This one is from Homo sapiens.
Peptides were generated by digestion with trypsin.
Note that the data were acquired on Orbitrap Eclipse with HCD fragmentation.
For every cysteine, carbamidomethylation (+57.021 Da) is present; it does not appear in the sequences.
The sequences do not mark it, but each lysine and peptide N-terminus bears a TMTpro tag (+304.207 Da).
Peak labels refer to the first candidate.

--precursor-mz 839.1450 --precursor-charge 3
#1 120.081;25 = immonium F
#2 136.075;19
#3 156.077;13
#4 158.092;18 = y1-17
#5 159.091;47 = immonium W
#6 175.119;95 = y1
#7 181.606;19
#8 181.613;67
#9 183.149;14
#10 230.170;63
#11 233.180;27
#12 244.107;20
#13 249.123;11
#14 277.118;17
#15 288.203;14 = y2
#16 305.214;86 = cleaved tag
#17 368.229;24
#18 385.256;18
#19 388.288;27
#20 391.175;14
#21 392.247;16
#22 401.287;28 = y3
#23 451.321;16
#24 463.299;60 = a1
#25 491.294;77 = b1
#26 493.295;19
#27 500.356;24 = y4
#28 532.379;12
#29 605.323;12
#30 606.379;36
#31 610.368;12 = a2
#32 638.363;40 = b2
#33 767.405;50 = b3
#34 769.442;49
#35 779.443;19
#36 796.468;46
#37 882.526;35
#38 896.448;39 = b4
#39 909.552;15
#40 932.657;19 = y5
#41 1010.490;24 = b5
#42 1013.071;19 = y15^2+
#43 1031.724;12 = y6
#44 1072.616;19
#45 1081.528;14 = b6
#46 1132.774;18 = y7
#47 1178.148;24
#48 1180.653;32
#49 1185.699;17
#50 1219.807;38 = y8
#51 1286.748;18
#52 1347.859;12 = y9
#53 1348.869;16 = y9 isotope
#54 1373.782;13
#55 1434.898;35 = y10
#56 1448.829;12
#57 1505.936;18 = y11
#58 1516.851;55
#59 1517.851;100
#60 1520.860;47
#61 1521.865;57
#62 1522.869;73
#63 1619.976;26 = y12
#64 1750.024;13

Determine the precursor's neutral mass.
Computed: 2514.413 Da. Method: (m/z − 1.00728) × 3.

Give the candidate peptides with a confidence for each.
WFEENASQSTVKVLIR
Confidence in the match: very strong, 99%

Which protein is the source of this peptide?
Interleukin enhancer-binding factor 2 (ILF2, Q12905), residues 210 to 225.